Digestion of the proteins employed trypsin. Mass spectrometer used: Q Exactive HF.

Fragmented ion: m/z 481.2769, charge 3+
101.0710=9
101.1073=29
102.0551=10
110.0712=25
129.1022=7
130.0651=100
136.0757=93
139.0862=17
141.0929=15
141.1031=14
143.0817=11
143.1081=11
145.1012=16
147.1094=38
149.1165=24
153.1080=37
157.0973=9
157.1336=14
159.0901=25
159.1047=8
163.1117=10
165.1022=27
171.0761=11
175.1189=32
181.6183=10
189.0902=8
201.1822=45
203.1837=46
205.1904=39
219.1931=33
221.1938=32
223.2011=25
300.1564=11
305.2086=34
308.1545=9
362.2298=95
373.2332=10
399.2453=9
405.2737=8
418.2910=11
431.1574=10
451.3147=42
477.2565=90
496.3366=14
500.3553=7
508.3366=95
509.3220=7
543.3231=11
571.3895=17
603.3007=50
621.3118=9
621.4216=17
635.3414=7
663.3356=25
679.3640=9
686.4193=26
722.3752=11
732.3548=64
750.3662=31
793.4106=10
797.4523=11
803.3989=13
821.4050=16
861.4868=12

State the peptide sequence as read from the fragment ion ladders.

Taking the precursor at m/z 481.2769 with its charge of 3+, we get a neutral mass of 1440.809 Da.

y ions, from the C-terminus, starting at water plus a proton (19.018):
y1 451.3147: +432.2969 = K(+304.21)
y2 508.3366: +57.0219 = G
y3 621.4216: +113.0850 = L/I
What is left from the last y ion to MH+: 820.39 = residues not identified by this step

b ladder from the N-terminus, baseline proton = 1.007:
b1 362.2298: +361.2225 = G with the terminal +304.21
b2 477.2565: +115.0267 = D
b3 663.3356: +186.0791 = W
b4 750.3662: +87.0306 = S
b5 821.4050: +71.0388 = A
Going from the last b ion to the whole peptide (MH+ minus water): 602.40 = residues not identified by this step

This spectrum was matched to [+304.2054]-GDWSALGK[+304.2054], which has a computed mass of 1440.819 Da. Caveat: nothing in these steps tells L from I.

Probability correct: 99%
Fragment matches:
451.3147  y1
508.3366  y2
621.4216  y3
362.2298  b1
477.2565  b2
663.3356  b3
750.3662  b4
821.4050  b5
732.3548  b4-H2O
803.3989  b5-H2O
635.3414  a3
722.3752  a4
793.4106  a5
159.0901  W immonium
305.2086  intact tag